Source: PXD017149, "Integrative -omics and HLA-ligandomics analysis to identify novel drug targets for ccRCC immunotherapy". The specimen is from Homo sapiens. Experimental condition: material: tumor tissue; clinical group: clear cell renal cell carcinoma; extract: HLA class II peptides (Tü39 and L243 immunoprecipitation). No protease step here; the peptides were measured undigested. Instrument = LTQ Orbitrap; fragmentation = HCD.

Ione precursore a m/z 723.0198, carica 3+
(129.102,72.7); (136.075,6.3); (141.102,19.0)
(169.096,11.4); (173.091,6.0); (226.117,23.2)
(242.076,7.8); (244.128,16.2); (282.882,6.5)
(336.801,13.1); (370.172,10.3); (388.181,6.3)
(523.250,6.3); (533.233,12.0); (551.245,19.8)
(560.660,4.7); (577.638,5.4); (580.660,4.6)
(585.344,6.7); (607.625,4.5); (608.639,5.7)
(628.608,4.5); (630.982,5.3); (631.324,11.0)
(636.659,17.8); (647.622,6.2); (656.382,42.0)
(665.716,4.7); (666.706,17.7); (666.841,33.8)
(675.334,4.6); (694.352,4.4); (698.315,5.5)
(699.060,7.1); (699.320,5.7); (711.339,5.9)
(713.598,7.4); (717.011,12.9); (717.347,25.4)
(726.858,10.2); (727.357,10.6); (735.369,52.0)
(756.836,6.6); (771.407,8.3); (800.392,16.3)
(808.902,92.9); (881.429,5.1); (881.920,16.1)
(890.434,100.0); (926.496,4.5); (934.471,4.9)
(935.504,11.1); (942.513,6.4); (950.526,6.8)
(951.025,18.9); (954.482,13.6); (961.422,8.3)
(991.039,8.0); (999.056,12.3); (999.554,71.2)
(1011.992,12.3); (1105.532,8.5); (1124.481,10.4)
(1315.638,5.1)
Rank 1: GSDKYFHARGNYDAAKRGPG (high, 99%)
Mods: none
Elemental formula: C94H139N31O29
Monoisotopic mass: 2166.0355 Da
Precursor mass error: +1.0 ppm
Intensity explained: 60%
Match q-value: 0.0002
Order taken from the database: G1-S2, G10-N11, A15-G18, P19-G20
Explained peaks: 136.08 [imm(Y)], 173.09 [y2], 242.08 [b3-H2O], 244.13 [internal DK], 370.17 [b4-H2O], 388.18 [b4], 523.25 [b9-NH3++], 533.23 [b5-H2O], 551.25 [b5], 585.34 [y6], 631.32 [y12++], 636.66 [y17+++], 656.38 [y7], 666.84 [y13++], 698.32 [b6], 717.01 [p-H2O+++], 717.35 [p-NH3+++], 726.86 [y14-NH3++], 727.36 [y14-NH3++ 13C], 735.37 [y14++], 771.41 [y8], 800.39 [y15-NH3++], 808.90 [y15++], 881.43 [y16-H2O++], 881.92 [y16-NH3++], 890.43 [y16++], 934.47 [y9], 954.48 [y17++], 1011.99 [y18++], 1105.53 [y11], 1315.64 [y13-NH3]